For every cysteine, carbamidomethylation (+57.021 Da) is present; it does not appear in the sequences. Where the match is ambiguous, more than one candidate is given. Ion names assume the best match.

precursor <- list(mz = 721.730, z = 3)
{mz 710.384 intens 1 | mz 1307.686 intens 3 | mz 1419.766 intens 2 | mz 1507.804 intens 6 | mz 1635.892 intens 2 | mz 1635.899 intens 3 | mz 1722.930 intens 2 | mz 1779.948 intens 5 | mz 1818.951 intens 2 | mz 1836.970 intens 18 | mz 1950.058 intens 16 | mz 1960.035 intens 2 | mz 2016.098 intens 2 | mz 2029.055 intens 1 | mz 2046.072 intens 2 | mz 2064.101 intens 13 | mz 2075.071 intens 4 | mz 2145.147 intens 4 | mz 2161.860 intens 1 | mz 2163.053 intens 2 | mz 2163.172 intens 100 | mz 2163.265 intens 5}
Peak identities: 1307.686 [y14]; 1507.804 [y16]; 1635.892 [y17]; 1722.930 [y18]; 1779.948 [y19]; 1836.970 [y20]; 1950.058 [y21]; 2064.101 [y22]; 1818.951 [y20-18]; 2163.172 [precursor]
Ranked matches:
1. VNLGGSKSISISVARGGGRGSGF [very likely]
Modified residues: none | Elemental formula: C91H155N31O30 | Monoisotopic mass: 2162.1556 Da | Intensity explained: 85% | Cleavages seen: 8 of 22 | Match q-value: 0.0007 | From protein: Keratin, type II cytoskeletal 1 (KRT1, P04264) | Protein's organism: Homo sapiens | Stretches of unproven order: S8-I9, S10-F23

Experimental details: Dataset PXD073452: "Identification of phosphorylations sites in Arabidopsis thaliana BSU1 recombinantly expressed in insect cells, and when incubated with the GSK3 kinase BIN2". This sample is of Arabidopsis thaliana origin. Cleavage enzyme: chymotrypsin.